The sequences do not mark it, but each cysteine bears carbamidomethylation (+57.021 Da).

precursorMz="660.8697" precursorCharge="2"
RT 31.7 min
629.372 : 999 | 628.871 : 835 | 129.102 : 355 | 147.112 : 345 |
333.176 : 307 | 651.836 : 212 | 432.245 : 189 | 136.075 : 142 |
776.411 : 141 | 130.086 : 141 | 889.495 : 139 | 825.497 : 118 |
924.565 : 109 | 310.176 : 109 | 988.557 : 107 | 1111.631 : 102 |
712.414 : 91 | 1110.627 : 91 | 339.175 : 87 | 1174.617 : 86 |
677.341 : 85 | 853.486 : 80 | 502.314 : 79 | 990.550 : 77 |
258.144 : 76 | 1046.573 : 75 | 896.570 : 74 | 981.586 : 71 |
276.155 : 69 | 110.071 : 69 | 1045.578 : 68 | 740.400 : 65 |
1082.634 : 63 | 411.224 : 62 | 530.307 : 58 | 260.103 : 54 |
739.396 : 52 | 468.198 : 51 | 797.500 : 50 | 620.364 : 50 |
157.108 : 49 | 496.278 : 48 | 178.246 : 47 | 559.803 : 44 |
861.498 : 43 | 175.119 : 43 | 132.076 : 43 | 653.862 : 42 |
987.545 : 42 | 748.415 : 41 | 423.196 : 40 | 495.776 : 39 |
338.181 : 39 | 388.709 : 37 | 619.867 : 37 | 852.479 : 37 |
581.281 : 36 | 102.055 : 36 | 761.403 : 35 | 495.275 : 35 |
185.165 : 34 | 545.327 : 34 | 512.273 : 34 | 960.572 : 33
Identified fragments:
102.055: immonium E
129.102: y1-H2O
130.086: y1-NH3
136.075: immonium Y
147.112: y1
258.144: y2-H2O
276.155: y2
333.176: y3
339.175: b5++
388.709: b6++
432.245: y4
502.314: a4
530.307: b4
545.327: y5
628.871: parent-CH4SO++
629.372: parent-CH4SO++ 13C
677.341: b5
712.414: b6-CH4SO
748.415: a6
776.411: b6
825.497: b7-CH4SO
861.498: a7
889.495: b7
924.565: b8-CH4SO
960.572: a8
981.586: b9-CH4SO
987.545: y9-CH4SO
988.557: b8
1045.578: b9
1046.573: b9 13C
1110.627: b10-CH4SO
1111.631: b10-CH4SO 13C
1174.617: b10
Top hit: RIPYM(ox)VIVGEK
Posterior probability: 0.99
Molecular formula: C60H101N15O16S
Calculated monoisotopic mass: 1319.7271 Da
Error: -1.7 ppm
Matched intensity: 75%
Bonds covered: 7 of 10
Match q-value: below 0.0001
Organism: Prevotella intermedia
Neutral mass: 1319.725 Da
Order not shown by the fragments: R1-Y4

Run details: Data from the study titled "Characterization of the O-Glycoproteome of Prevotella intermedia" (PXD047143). Sample organism: Prevotella intermedia ATCC 25611 = DSM 20706. Experimental condition: strain: ATCC 25611. The proteins underwent trypsin digestion. The measurements were made on Orbitrap Fusion Lumos.